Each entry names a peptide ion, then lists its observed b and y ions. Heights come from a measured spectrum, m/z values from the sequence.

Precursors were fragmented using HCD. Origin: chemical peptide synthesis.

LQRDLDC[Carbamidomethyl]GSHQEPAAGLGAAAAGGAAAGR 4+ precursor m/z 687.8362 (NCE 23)
175.119 3 y1
232.140 5 y2
242.150 2 b2
303.178 8 y3
315.670 2 y8++
351.188 4 y9++
374.215 9 y4
386.707 3 y10++
422.225 2 y11++
445.252 7 y5
450.736 2 y12++
502.273 33 y6
559.295 84 y7
579.265 5 b16+++
616.960 15 b17+++
630.332 45 y8
635.967 66 b18+++
655.799 3 b11++
659.646 79 b19+++
669.985 3 y23+++
683.325 100 b20+++
701.369 33 y9
707.004 28 b21+++
708.328 4 y24+++
730.683 13 b22+++
749.691 4 b23+++
768.698 6 b24+++
772.406 11 y10
792.377 3 b25+++
804.365 5 b14++
816.056 4 b26+++
836.398 5 y27+++
839.884 8 b15++
868.394 25 b16++
900.465 3 y12
924.937 11 b17++
953.447 18 b18++
988.966 13 b19++
1024.484 8 b20++

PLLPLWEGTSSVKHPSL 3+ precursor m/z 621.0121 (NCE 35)
110.071 46 Imm-H
132.102 6 y1
211.144 100 b2
219.134 5 y2
316.187 25 y3
324.228 18 b3
421.281 6 b4
453.246 9 y4
534.365 11 b5
664.336 6 y12++
767.441 9 y7
769.404 16 y14++
1012.542 14 y10
1141.585 10 y11
1327.664 9 y12

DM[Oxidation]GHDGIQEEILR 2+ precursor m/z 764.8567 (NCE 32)
175.119 26 y1
263.070 6 b2
288.203 11 y2
320.091 3 b3
401.287 16 y3
457.150 19 b4
500.195 3 b9++
530.330 18 y4
564.717 2 b10++
572.177 18 b5
605.315 53 y10++
629.198 9 b6
633.826 45 y11++
659.372 19 y5
707.343 28 y12++
742.282 10 b7
787.431 51 y6
870.341 4 b8
900.515 12 y7
957.536 89 y8
999.384 2 b9
1072.563 100 y9
1128.426 5 b10
1209.622 7 y10
1241.510 3 b11
1266.644 20 y11

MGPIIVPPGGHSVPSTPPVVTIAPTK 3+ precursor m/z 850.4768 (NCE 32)
147.113 5 y1
189.069 3 b2
248.160 5 y2
286.122 26 b3
345.213 46 y3
399.206 22 b4
416.250 23 y4
463.289 2 y9++
511.816 17 y10++
512.290 21 b5
529.334 4 y5
611.359 10 b6
630.382 10 y6
654.382 1 y13++
708.411 1 b7
729.451 5 y7
815.962 1 y16++
844.473 3 y17++
872.983 1 y18++
921.510 5 y19++
925.572 5 y9
970.036 100 y20++
1019.570 12 y21++
1022.624 20 y10
1067.590 1 b22++
1076.112 2 y22++
1123.672 3 y11
1242.666 2 b13
1307.757 36 y13
1406.825 3 y14
1493.857 4 y15
1630.916 1 y16
1744.959 1 y18
1842.012 3 y19